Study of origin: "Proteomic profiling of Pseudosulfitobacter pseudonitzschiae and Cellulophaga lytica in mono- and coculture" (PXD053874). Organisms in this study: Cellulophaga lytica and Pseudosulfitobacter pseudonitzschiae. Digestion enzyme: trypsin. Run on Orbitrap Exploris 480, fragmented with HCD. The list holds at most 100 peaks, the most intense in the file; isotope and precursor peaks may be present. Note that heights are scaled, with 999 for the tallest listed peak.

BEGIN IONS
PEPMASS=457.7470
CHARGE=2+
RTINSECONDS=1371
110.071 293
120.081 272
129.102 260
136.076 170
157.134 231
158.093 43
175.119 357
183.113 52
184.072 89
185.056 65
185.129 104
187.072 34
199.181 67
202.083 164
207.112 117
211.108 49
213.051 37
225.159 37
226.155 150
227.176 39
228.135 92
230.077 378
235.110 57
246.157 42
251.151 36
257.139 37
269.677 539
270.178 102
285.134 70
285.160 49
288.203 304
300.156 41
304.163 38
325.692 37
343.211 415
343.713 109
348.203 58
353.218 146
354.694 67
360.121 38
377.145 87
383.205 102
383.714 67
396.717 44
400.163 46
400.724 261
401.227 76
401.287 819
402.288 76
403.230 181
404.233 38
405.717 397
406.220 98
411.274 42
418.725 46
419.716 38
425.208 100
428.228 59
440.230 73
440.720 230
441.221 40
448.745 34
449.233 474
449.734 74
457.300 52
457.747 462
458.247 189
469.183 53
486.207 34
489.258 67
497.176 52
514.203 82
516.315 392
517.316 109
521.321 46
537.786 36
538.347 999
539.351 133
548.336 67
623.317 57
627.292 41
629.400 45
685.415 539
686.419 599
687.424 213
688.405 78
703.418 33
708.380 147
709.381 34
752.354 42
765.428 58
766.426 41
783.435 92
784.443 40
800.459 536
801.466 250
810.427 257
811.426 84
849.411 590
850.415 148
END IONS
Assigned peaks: y1 +R = 175.119, y2 +L = 288.203, y3 +L = 401.287, y4 +H = 538.347, y4(2+) = 269.677, y5 +F = 685.415, y5(2+) = 343.211, y6(2+) +D = 400.724, b2 +ND = 230.077, b3 +F = 377.145, b4 +H = 514.203, b5 +L = 627.292, y1-17 = 158.093, y4-17 = 521.321, b2-17 = 213.051, b3-17 = 360.121, b4-17 = 497.176, a2 = 202.083, a4 = 486.207, precursor-18(2+) = 448.745, precursor-17(2+) = 449.233, precursor(2+) = 457.747, internal LL-28 = 199.181, internal LL = 227.176, internal HL = 251.151, internal FH-28 = 257.139, internal FH = 285.134, internal DFH = 400.163, H immonium = 110.071, F immonium = 120.081, y4(2+)+i = 270.178, y5(2+)+i = 343.713, y6(2+)+i = 401.227, y3+i = 402.288, precursor-17(2+)+i = 449.734, precursor(2+)+i = 458.247, y4+i = 539.351
Putative IDs:
1. NDFHLLR (0.99)
Modified residues: none
Molecular formula: C41H63N13O11
Error: +2.7 ppm
Intensity explained: 51%
Cleavages seen: 6 of 6
Further peaks fit a co-eluting peptide: INGLIVER/2 at m/z 457.28, with b2 = 228.135, y2 = 304.163, y3 = 403.230, y4 = 516.315, y5 = 629.400, y6 = 686.419, y7 = 800.459